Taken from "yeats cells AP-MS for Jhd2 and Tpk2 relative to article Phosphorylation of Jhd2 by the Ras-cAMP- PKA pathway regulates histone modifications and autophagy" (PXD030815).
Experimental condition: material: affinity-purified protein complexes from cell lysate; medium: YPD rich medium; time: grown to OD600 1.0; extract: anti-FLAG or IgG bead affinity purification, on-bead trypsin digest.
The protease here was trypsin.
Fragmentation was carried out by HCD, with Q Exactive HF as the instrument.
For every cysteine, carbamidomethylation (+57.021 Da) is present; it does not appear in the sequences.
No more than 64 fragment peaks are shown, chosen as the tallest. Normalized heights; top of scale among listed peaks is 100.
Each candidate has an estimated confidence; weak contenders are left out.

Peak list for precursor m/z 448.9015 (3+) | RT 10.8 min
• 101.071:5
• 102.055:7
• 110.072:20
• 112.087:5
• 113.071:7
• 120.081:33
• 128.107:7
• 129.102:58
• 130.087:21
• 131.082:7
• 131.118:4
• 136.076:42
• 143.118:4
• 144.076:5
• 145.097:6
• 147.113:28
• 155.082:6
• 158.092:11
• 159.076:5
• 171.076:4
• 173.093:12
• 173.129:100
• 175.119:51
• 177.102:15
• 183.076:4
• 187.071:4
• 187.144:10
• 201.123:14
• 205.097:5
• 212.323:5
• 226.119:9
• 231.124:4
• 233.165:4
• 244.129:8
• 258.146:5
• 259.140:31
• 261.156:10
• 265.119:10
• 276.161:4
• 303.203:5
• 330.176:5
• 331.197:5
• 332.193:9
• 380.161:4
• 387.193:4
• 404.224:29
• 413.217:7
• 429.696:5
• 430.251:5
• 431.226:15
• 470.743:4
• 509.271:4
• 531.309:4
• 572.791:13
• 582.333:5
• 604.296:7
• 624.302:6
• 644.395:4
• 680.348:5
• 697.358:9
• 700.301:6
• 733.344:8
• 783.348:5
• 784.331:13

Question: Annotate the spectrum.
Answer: 173.129 -> a2; 129.102 -> y1-H2O; 120.081 -> immonium F; 404.224 -> y7-H2O²⁺; 147.113 -> y1; 130.087 -> y1-NH3; 110.072 -> immonium H; 177.102 -> GF-CO internal; 201.123 -> b2; 572.791 -> y10²⁺; 261.156 -> y2; 332.193 -> y3; 697.358 -> y6; 244.129 -> y2-NH3; 131.082 -> y2²⁺; 258.146 -> b3; 205.097 -> GF internal; 582.333 -> y5; 470.743 -> y8²⁺

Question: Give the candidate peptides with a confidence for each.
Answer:
#1 SIGFDKDHIANK	confident, 99%

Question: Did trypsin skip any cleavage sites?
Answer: The peptide has 1, after K6.

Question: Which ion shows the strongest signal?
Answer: The signal at m/z 173.129 is annotated a2: the first 2 residues (SI), charge 1+, minus CO.

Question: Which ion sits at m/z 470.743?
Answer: The signal at m/z 470.743 is annotated y8²⁺: the last 8 residues (DKDHIANK), charge 2+.

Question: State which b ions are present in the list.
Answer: b2 and b3.